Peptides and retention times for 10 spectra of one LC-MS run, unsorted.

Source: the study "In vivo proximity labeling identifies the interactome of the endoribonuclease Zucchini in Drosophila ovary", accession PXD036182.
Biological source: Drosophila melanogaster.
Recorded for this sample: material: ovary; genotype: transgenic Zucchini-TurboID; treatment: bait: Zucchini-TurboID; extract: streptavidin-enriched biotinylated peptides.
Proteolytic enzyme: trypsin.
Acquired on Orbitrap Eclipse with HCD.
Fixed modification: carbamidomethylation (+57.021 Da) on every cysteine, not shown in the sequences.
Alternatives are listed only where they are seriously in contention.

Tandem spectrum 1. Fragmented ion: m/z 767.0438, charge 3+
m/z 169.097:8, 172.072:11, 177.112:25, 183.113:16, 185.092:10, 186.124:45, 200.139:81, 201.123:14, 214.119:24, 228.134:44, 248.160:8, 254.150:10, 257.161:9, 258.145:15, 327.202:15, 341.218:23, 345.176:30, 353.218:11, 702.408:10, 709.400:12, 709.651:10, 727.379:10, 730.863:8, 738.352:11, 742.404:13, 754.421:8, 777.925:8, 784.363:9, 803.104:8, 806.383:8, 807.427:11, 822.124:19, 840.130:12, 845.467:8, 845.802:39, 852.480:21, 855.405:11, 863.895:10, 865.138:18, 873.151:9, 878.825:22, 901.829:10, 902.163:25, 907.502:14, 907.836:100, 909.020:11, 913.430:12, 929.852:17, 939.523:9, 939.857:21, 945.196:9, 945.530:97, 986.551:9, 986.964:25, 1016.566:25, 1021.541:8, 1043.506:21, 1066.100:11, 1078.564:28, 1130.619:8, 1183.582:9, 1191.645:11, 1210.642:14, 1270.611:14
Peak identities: 248.160 = y2+, 784.363 = y7+, 855.405 = y8+, 1183.582 = y11+, 1270.611 = y12+, 806.383 = y15++, 863.895 = y16++, 913.430 = y17++, 986.964 = y18++, 1043.506 = y19++, 214.119 = b2+, 327.202 = b3+, 186.124 = a2+
Putative peptide: NVIFVDFGHSSLQASACAFTK - 99%
Retention time: 49.2 min

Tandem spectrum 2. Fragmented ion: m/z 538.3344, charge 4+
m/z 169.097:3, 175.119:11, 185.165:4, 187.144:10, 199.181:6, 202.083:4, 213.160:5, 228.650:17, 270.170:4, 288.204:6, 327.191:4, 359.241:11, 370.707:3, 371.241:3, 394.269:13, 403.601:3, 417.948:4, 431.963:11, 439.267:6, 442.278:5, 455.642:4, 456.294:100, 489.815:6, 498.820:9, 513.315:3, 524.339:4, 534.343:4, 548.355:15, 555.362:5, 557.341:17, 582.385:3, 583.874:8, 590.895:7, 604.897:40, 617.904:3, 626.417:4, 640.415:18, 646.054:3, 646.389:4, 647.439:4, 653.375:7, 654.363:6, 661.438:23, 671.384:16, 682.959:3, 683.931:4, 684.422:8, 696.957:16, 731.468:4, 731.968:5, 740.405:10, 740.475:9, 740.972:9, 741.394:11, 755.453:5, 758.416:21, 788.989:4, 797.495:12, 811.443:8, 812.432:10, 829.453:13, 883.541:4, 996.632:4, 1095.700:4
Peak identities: 175.119 = y1+, 288.204 = y2+, 359.241 = y3+, 456.294 = y4+, 228.650 = y4++, 557.341 = y5+, 671.384 = y6+, 758.416 = y7+, 829.453 = y8+, 371.241 = b3+, 684.422 = b6+, 755.453 = b7+, 883.541 = b8+, 442.278 = b8++, 996.632 = b9+, 498.820 = b9++, 1095.700 = b10+, 548.355 = b10++, 604.897 = b11++, 403.601 = b11+++, 661.438 = b12++, 696.957 = b13++, 740.475 = b14++, 797.495 = b15++, 439.267 = y4-NH3+, 270.170 = y5-H2O++, 653.375 = y6-H2O+, 654.363 = y6-NH3+, 327.191 = y6-H2O++, 740.405 = y7-H2O+, 741.394 = y7-NH3+, 370.707 = y7-H2O++, 811.443 = y8-H2O+, 812.432 = y8-NH3+, 489.815 = b9-H2O++, 731.468 = b14-H2O++, 788.989 = b15-NH3++, 187.144 = a2+, 169.097 = internal-PA, 185.165 = internal-LV-CO, 202.083 = internal-SN, 213.160 = internal-LV, 731.968 = b14-H2O++ isotope, 740.972 = b14++ isotope
Putative peptide: TLRQGKAKLVLIASNTPALR - 99%
Retention time: 24.4 min

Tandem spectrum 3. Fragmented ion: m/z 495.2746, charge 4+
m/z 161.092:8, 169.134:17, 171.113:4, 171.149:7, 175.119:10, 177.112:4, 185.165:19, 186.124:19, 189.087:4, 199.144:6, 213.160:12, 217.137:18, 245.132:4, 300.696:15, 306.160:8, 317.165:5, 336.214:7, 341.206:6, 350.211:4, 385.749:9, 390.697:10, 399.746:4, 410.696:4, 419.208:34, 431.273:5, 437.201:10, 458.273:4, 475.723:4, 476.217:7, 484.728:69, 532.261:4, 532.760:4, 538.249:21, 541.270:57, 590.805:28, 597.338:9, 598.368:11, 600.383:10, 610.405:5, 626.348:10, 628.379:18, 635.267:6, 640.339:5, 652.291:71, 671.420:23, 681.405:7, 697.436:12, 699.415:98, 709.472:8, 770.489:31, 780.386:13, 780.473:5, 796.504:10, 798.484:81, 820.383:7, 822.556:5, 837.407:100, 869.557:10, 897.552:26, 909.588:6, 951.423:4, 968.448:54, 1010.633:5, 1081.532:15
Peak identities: 175.119 = y1+, 306.160 = y2+, 437.201 = y3+, 538.249 = y4+, 652.291 = y5+, 780.386 = y6+, 390.697 = y6++, 837.407 = y7+, 419.208 = y7++, 968.448 = y8+, 484.728 = y8++, 1081.532 = y9+, 541.270 = y9++, 590.805 = y10++, 640.339 = y11++, 597.338 = y16+++, 626.348 = y17+++, 189.087 = b2+, 458.273 = b4+, 628.379 = b6+, 699.415 = b7+, 350.211 = b7++, 798.484 = b8+, 399.746 = b8++, 897.552 = b9+, 1010.633 = b10+, 635.267 = y5-NH3+, 820.383 = y7-NH3+, 410.696 = y7-NH3++, 951.423 = y8-NH3+, 475.723 = y8-H2O++, 476.217 = y8-NH3++, 532.261 = y9-H2O++, 532.760 = y9-NH3++, 681.405 = b7-H2O+, 341.206 = b7-H2O++, 780.473 = b8-H2O+, 161.092 = a2+, 600.383 = a6+, 671.420 = a7+, 770.489 = a8+, 869.557 = a9+, 171.113 = internal-GL, 171.149 = internal-VV-CO, 185.165 = internal-VL-CO, 186.124 = internal-GK, 199.144 = internal-VV, 213.160 = internal-VL, 217.137 = internal-LM-CO, 245.132 = internal-LM, 317.165 = internal-MGK
Putative peptide: TSLRGLAVVLMGKNTMMR - 99%
Retention time: 48.8 min

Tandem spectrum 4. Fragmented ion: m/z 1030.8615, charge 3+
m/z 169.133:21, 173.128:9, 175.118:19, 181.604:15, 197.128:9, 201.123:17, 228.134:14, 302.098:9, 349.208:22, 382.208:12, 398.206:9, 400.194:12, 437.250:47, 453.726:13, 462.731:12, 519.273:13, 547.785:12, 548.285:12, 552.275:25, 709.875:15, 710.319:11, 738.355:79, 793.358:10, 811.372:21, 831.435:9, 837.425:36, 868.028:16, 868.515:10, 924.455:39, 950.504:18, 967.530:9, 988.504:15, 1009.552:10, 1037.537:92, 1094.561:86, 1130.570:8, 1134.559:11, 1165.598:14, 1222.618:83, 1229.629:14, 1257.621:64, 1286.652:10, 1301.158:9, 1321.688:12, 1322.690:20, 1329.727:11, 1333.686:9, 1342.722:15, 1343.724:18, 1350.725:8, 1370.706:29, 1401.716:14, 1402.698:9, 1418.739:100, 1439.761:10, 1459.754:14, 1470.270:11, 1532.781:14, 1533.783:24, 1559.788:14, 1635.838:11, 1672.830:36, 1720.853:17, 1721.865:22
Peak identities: 175.118 = y1+, 437.250 = y3+, 552.275 = y4+, 738.355 = y5+, 837.425 = y6+, 950.504 = y7+, 1165.598 = y9+, 1222.618 = y10+, 1321.688 = y11+, 1418.739 = y12+, 709.875 = y12++, 1532.781 = y13+, 1720.853 = y15+, 400.194 = b3+, 710.319 = b5+, 811.372 = b6+, 924.455 = b7+, 462.731 = b7++, 1037.537 = b8+, 519.273 = b8++, 1094.561 = b9+, 547.785 = b9++, 1257.621 = b10+, 1370.706 = b11+, 1672.830 = b14+, 1401.716 = y12-NH3+, 793.358 = b6-H2O+, 453.726 = b7-H2O++, 1229.629 = a10+, 169.133 = internal-PV-CO, 173.128 = internal-IS-CO, 197.128 = internal-PV, 201.123 = internal-IS, 382.208 = internal-PVGQ, 548.285 = b9++ isotope, 1322.690 = y11+ isotope, 1533.783 = y13+ isotope, 1721.865 = y15+ isotope
Putative peptide: RQDYFTLLGYISTNPVGQSLVWDYVR - 98%
Retention time: 83.0 min

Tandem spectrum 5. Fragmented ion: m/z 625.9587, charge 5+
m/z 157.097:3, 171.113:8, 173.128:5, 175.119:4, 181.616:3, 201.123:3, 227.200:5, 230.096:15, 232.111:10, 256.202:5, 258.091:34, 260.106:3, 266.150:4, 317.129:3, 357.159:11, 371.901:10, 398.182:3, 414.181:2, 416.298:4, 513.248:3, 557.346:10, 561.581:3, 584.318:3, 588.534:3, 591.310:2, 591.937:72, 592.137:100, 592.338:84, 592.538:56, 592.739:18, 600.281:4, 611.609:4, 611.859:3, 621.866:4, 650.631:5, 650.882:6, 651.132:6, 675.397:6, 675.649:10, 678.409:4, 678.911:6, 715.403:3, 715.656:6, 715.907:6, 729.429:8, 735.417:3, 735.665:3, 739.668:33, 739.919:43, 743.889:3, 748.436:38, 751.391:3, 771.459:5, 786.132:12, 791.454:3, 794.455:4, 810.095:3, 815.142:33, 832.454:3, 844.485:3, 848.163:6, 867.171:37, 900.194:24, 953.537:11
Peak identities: 175.119 = y1+, 416.298 = y3+, 557.346 = y11++, 371.901 = y11+++, 621.866 = y12++, 678.409 = y13++, 771.459 = y15++, 729.429 = y20+++, 748.436 = y21+++, 786.132 = y22+++, 815.142 = y23+++, 848.163 = y24+++, 867.171 = y25+++, 900.194 = y26+++, 953.537 = y27+++, 591.937 = y28^5, 171.113 = b2+, 317.129 = internal-CVG, 357.159 = internal-VPC, 414.181 = internal-PCVG, 513.248 = internal-PCVGV, 600.281 = internal-PCVGVS, 592.137 = y28^5 isotope, 592.338 = y28^5 2nd isotope, 592.538 = y28^5 3rd isotope, 678.911 = y13++ isotope
Putative peptide: AVPCVGVSIGVERIFSVLEARAAASGLKLR - 99%
Retention time: 81.9 min

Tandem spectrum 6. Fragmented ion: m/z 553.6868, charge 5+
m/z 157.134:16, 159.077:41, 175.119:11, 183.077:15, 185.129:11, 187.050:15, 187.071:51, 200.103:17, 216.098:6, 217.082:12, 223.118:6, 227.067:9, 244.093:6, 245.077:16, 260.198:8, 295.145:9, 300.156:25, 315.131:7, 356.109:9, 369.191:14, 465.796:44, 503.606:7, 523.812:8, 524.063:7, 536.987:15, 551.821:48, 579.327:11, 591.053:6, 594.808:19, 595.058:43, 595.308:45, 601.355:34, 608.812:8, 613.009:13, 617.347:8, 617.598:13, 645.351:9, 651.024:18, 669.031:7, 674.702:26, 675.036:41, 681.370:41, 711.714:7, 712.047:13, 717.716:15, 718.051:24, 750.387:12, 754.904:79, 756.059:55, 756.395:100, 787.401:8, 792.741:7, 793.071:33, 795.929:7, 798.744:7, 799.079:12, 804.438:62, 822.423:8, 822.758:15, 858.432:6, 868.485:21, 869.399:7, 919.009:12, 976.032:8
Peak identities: 175.119 = y1+, 465.796 = y8++, 551.821 = y10++, 601.355 = y11++, 681.370 = y12++, 754.904 = y13++, 503.606 = y13+++, 804.438 = y14++, 868.485 = y15++, 579.327 = y15+++, 919.009 = y16++, 613.009 = y16+++, 976.032 = y17++, 651.024 = y17+++, 674.702 = y18+++, 717.716 = y19+++, 756.059 = y20+++, 798.744 = y21+++, 822.423 = y22+++, 187.071 = b2+, 300.156 = b3+, 795.929 = y14-NH3++, 159.077 = a2+, 157.134 = internal-LA-CO, 185.129 = internal-LA, 200.103 = internal-AQ, 216.098 = internal-NT, 217.082 = internal-DE-CO, 227.067 = internal-DE-H2O, 244.093 = internal-QD, 245.077 = internal-DE, 315.131 = internal-AQD, 675.036 = y18+++ isotope, 718.051 = y19+++ isotope, 756.395 = y20+++ isotope, 799.079 = y21+++ isotope, 822.758 = y22+++ isotope
Putative peptide: GELAQDEANTKVFCVGDKSRAILSR - 99%
Retention time: 23.0 min

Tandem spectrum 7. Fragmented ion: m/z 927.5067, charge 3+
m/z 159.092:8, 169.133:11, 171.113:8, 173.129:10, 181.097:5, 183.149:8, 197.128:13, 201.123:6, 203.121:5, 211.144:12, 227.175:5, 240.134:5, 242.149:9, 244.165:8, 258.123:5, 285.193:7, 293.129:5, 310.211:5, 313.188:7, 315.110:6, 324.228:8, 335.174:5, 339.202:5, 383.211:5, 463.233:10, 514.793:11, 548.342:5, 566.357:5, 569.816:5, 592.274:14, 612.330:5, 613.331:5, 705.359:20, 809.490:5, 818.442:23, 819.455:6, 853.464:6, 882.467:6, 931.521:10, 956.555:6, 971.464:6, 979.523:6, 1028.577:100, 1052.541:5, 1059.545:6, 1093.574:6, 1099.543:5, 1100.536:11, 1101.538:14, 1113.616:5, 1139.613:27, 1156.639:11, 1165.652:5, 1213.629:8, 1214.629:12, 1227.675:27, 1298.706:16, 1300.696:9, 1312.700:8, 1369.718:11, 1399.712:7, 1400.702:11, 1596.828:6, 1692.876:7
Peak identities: 335.174 = y3+, 463.233 = y4+, 592.274 = y5+, 705.359 = y6+, 818.442 = y7+, 931.521 = y8+, 1028.577 = y9+, 514.793 = y9++, 1156.639 = y10+, 1227.675 = y11+, 1298.706 = y12+, 853.464 = b7+, 1312.700 = b12+, 1369.718 = b13+, 1139.613 = y10-NH3+, 569.816 = y10-H2O++, 612.330 = b11-H2O++, 203.121 = a2+, 171.113 = internal-GL, 173.129 = internal-SL-CO, 183.149 = internal-PI-CO, 201.123 = internal-SL, 211.144 = internal-PI, 227.175 = internal-IL, 242.149 = internal-LAG, 313.188 = internal-AGLA, 324.228 = internal-PIL, 339.202 = internal-QPI, 566.357 = internal-PILLE
Putative peptide: MVKFFSLSTSLAGLAAQPILLEQGMK - 99%
Retention time: 80.8 min

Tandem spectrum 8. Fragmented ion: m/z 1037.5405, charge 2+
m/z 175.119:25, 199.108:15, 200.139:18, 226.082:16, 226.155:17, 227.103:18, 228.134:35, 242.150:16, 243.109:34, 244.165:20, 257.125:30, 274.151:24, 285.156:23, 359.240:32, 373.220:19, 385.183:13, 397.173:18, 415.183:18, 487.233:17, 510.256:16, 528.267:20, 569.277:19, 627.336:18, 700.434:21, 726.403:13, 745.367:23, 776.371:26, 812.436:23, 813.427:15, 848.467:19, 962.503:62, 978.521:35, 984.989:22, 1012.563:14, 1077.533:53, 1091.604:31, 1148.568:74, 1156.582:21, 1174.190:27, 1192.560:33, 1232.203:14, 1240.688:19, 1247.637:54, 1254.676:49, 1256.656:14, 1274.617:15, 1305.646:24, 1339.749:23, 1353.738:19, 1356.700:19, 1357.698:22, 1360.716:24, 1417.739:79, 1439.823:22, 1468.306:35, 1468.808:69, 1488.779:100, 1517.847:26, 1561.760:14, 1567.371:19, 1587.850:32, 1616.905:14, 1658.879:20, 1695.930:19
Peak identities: 175.119 = y1+, 359.240 = y3+, 962.503 = y9+, 1077.533 = y10+, 1148.568 = y11+, 1247.637 = y12+, 1360.716 = y13+, 1417.739 = y14+, 1488.779 = y15+, 1587.850 = y16+, 1658.879 = y17+, 228.134 = b2+, 285.156 = b3+, 487.233 = b5+, 569.277 = b6-NH3+, 200.139 = a2+, 242.150 = internal-AVA
Putative peptide: NIGMAVAGLVADGNFVADIAR - 99%
Likely also present: AANQPESTIVVVGTVTDDARLLVVPKLTVCALHVTQTAR (4+), giving 257.125 = b3+, 385.183 = b4+, 812.436 = y7+, 1156.582 = y10+, 1356.700 = y12+
Retention time: 71.2 min

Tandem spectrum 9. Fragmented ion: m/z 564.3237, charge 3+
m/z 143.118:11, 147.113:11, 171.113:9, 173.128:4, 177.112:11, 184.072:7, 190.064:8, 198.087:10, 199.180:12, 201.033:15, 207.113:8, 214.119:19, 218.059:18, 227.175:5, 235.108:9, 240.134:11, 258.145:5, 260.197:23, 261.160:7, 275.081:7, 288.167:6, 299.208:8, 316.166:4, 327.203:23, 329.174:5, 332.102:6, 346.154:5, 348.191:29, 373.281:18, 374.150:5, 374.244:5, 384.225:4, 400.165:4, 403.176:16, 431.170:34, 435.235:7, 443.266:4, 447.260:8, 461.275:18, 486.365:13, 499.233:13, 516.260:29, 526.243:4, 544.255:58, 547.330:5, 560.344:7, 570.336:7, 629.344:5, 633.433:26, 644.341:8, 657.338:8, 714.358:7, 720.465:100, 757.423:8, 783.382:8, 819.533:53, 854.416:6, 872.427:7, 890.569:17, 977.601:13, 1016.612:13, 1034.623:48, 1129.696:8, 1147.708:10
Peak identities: 147.113 = y1+, 260.197 = y2+, 373.281 = y3+, 486.365 = y4+, 633.433 = y5+, 720.465 = y6+, 819.533 = y7+, 890.569 = y8+, 977.601 = y9+, 1034.623 = y10+, 1147.708 = y11+, 218.059 = b2+, 275.081 = b3+, 332.102 = b4+, 431.170 = b5+, 544.255 = b6+, 657.338 = b7+, 714.358 = b8+, 872.427 = b10+, 1016.612 = y10-H2O+, 1129.696 = y11-H2O+, 526.243 = b6-H2O+, 783.382 = b9-H2O+, 854.416 = b10-H2O+, 190.064 = a2+, 403.176 = a5+, 516.260 = a6+, 629.344 = a7+, 143.118 = internal-IG-CO, 171.113 = internal-IG, 199.180 = internal-II-CO, 207.113 = internal-SF-CO, 214.119 = internal-GGV, 227.175 = internal-II, 235.108 = internal-SF, 240.134 = internal-IGS-H2O, 258.145 = internal-IGS, 261.160 = internal-FL, 327.203 = internal-GGVI, 348.191 = internal-SFL, 374.150 = internal-CGGV, 374.244 = internal-FLI, 447.260 = internal-VSFL, 461.275 = internal-SFLI
Putative peptide: GCGGVIIGSAVSFLILK - 99%
Retention time: 76.0 min

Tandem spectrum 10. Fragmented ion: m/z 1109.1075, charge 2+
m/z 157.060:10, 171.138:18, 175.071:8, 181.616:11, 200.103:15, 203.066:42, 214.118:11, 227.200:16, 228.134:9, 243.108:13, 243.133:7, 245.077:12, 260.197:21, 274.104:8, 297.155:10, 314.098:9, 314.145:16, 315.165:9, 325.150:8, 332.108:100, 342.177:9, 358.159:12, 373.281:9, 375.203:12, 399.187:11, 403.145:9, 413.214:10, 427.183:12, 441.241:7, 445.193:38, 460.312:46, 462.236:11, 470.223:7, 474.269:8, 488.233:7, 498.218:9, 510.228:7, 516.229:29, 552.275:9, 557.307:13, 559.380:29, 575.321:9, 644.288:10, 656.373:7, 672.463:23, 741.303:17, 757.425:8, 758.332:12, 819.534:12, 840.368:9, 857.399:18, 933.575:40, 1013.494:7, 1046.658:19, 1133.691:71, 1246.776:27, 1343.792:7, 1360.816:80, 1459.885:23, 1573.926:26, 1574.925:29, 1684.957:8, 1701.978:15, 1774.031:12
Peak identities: 260.197 = y2+, 373.281 = y3+, 460.312 = y4+, 559.380 = y5+, 672.463 = y6+, 819.534 = y7+, 933.575 = y8+, 1046.658 = y9+, 1133.691 = y10+, 1246.776 = y11+, 1360.816 = y12+, 1459.885 = y13+, 1573.926 = y14+, 1701.978 = y15+, 203.066 = b2+, 332.108 = b3+, 445.193 = b4+, 516.229 = b5+, 644.288 = b6+, 758.332 = b7+, 857.399 = b8+, 1343.792 = y12-NH3+, 1684.957 = y15-NH3+, 314.098 = b3-H2O+, 427.183 = b4-H2O+, 498.218 = b5-H2O+, 741.303 = b7-NH3+, 840.368 = b8-NH3+, 175.071 = a2+, 488.233 = a5+, 200.103 = internal-AQ, 214.118 = internal-NV, 228.134 = internal-NL, 243.108 = internal-QN, 243.133 = internal-EL, 245.077 = internal-DE, 297.155 = internal-NLS-H2O, 314.145 = internal-AQN, 315.165 = internal-NLS, 342.177 = internal-QNV, 358.159 = internal-DEL, 375.203 = internal-INF, 413.214 = internal-AQNV, 441.241 = internal-NVNL, 462.236 = internal-SINF, 474.269 = internal-NFLV, 1574.925 = y14+ isotope
Putative peptide: SDELAQNVNLSINFLVSLLK - 99%
Retention time: 105.6 min